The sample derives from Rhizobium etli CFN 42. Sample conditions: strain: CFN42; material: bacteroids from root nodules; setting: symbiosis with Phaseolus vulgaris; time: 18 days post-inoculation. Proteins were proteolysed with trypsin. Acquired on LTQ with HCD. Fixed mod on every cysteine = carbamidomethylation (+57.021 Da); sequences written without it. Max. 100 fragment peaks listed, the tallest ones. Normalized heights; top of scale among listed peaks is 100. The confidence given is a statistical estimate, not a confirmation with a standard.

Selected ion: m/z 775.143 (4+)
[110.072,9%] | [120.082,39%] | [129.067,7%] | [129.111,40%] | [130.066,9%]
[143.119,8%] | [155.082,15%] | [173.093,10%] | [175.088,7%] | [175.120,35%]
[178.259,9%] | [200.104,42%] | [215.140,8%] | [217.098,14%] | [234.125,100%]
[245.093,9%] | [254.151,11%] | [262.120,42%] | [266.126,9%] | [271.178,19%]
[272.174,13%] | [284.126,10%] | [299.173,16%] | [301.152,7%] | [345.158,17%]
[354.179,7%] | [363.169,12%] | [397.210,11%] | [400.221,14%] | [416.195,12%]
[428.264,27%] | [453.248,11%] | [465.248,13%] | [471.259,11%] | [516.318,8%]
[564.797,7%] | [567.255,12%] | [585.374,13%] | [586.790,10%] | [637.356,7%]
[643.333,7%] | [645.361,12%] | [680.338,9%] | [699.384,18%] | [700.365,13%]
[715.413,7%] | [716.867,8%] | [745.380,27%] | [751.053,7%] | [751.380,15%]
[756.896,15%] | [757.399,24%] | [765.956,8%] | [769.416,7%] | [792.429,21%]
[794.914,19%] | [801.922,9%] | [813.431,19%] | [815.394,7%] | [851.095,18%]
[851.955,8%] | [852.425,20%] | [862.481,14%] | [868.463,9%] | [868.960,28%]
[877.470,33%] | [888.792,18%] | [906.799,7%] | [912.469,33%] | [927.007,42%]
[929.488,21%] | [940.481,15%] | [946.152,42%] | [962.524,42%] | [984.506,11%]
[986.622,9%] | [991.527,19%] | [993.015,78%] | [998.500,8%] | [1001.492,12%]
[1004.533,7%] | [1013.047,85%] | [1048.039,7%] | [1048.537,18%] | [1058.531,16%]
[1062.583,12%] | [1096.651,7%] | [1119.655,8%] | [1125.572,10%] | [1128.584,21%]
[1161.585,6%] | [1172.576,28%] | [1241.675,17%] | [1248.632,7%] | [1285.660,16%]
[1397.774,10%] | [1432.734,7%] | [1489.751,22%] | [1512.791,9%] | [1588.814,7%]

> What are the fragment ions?
110.072	Imm-H
120.082	Imm-F
155.082	int. PG
173.093	int. TA
175.120	y1
215.140	int. LT
234.125	a2
245.093	b2-NH3
262.120	b2
266.126	int. HQ
284.126	int. PGE
345.158	b3-H2O
363.169	b3
397.210	int. PGEI
416.195	b4-H2O
465.248	y7(2+)
516.318	y4
586.790	y9(2+)
643.333	y10(2+)
645.361	y5
716.867	y11(2+)
745.380	y12(2+)
792.429	y6
794.914	y13(2+)
851.095	y22(3+)
888.792	y23(3+)
912.469	y24(3+)
929.488	y7
946.152	y25(3+)
984.506	y17-NH3(2+)
993.015	y17(2+)
1048.039	y18-H2O(2+)
1048.537	y18-NH3(2+)
1058.531	y8
1125.572	y19(2+)
1172.576	y9
1285.660	y10
1432.734	y11
1489.751	y12
1588.814	y13

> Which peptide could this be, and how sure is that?
NFTALTEAHQPGEIVGFLNEHFELIDR
How sure: confident
Other contenders: none
Likely also present: GAAVTAVQIDGVLHEFSSIPGVR [z=3] - b2 129.067, b3 200.104, b4 299.173, b5 400.221, y4 428.264, b6 471.259, y7 715.413, y8 862.481, y9 991.527, y10 1128.584, y11 1241.675, y14 1512.791